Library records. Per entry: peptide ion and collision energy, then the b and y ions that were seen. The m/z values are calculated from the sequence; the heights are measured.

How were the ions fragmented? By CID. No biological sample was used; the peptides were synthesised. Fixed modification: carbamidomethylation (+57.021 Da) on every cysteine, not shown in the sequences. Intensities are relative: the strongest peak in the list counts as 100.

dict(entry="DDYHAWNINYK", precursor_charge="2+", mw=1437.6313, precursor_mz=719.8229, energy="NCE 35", ms2=[(231.061,1,"b2"),(301.614,9,"b5(2+)"),(310.176,5,"y2"),(424.219,10,"y3"),(451.675,1,"b7(2+)"),(508.217,1,"b8(2+)"),(523.264,42,"y8(2+)"),(531.183,22,"b4"),(537.303,7,"y4"),(565.239,1,"b9(2+)"),(602.221,27,"b5"),(604.796,100,"y9(2+)"),(646.770,6,"b10(2+)"),(651.346,17,"y5"),(662.309,29,"y10(2+)"),(788.300,10,"b6"),(837.425,48,"y6"),(902.343,7,"b7"),(908.462,69,"y7"),(1015.427,16,"b8"),(1045.521,10,"y8"),(1129.470,9,"b9"),(1208.585,2,"y9"),(1292.533,8,"b10")])

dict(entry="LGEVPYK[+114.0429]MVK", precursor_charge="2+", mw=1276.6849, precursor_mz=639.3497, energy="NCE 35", ms2=[(300.155,16,"b3"),(377.222,3,"y3"),(399.224,18,"b4"),(440.241,7,"y6(2+)"),(489.776,5,"y7(2+)"),(496.277,1,"b5"),(554.297,2,"y8(2+)"),(582.808,11,"y9(2+)"),(619.360,2,"y4"),(782.423,3,"y5"),(879.476,100,"y6"),(901.478,2,"b7"),(978.544,10,"y7"),(1032.518,1,"b8"),(1131.587,4,"b9")])

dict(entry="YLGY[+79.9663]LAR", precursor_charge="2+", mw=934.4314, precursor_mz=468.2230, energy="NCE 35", ms2=[(175.119,1,"y1"),(246.156,2,"y2"),(277.155,25,"b2"),(330.149,1,"y5(2+)"),(334.176,2,"b3"),(359.240,2,"y3"),(386.691,3,"y6(2+)"),(577.206,2,"b4"),(602.270,3,"y4"),(659.291,100,"y5"),(690.290,7,"b5"),(761.327,1,"b6"),(772.375,5,"y6")])

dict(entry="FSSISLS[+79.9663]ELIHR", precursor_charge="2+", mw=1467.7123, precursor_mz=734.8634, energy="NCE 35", ms2=[(235.108,7,"b2"),(312.178,45,"y2"),(322.140,7,"b3"),(417.697,9,"y6(2+)"),(425.262,48,"y3"),(435.224,12,"b4"),(474.239,5,"y7(2+)"),(517.755,21,"y8(2+)"),(522.256,11,"b5"),(538.346,29,"y4"),(574.297,31,"y9(2+)"),(617.813,100,"y10(2+)"),(635.340,15,"b6"),(661.329,30,"y11(2+)"),(667.389,33,"y5"),(802.338,5,"b7"),(834.387,36,"y6"),(931.381,12,"b8"),(947.471,18,"y7"),(1034.503,55,"y8"),(1044.465,2,"b9"),(1147.587,7,"y9"),(1157.549,3,"b10"),(1234.619,1,"y10"),(1294.608,16,"b11"),(1321.651,8,"y11")])

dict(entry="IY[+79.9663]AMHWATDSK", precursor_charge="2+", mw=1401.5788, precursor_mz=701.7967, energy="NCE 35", ms2=[(234.145,25,"y2"),(348.632,1,"b5(2+)"),(349.172,8,"y3"),(354.172,2,"y6(2+)"),(357.121,19,"b2"),(422.701,3,"y7(2+)"),(428.158,30,"b3"),(441.672,9,"b6(2+)"),(450.219,12,"y4"),(488.221,7,"y8(2+)"),(521.257,23,"y5"),(523.740,48,"y9(2+)"),(527.714,4,"b8(2+)"),(559.199,17,"b4"),(585.228,9,"b9(2+)"),(628.744,15,"b10(2+)"),(645.255,26,"y10(2+)"),(696.258,5,"b5"),(707.336,5,"y6"),(844.395,36,"y7"),(882.337,25,"b6"),(953.374,33,"b7"),(975.435,25,"y8"),(1046.472,45,"y9"),(1054.422,2,"b8"),(1169.449,100,"b9"),(1256.481,13,"b10"),(1289.502,2,"y10")])

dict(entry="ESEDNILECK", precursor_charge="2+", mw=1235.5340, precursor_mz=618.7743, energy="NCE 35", ms2=[(307.143,37,"y2"),(436.186,64,"y3"),(461.151,2,"b4"),(510.737,5,"y8(2+)"),(549.270,100,"y4"),(554.253,2,"y9(2+)"),(575.194,1,"b5"),(662.354,17,"y5"),(688.278,5,"b6"),(776.397,13,"y6"),(801.362,5,"b7"),(891.424,12,"y7"),(930.405,4,"b8"),(1020.467,6,"y8"),(1090.436,1,"b9")])

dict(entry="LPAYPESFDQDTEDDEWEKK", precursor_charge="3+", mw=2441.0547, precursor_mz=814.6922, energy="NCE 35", ms2=[(275.208,2,"y2"),(282.181,2,"b3"),(417.703,9,"y6(2+)"),(445.245,7,"b4"),(590.330,7,"y4"),(671.340,1,"b6"),(711.805,1,"y11(2+)"),(719.372,3,"y5"),(758.372,1,"b7"),(769.318,2,"y12(2+)"),(834.399,2,"y6"),(886.368,5,"y14(2+)"),(905.440,1,"b8"),(949.426,3,"y7"),(950.890,3,"y15(2+)"),(999.416,100,"y16(2+)"),(1020.467,3,"b9"),(1078.469,2,"y8"),(1080.948,19,"y17(2+)"),(1116.466,31,"y18(2+)"),(1164.993,4,"y19(2+)"),(1179.516,3,"y9"),(1263.553,2,"b11"),(1422.602,1,"y11"),(1723.697,1,"b15")])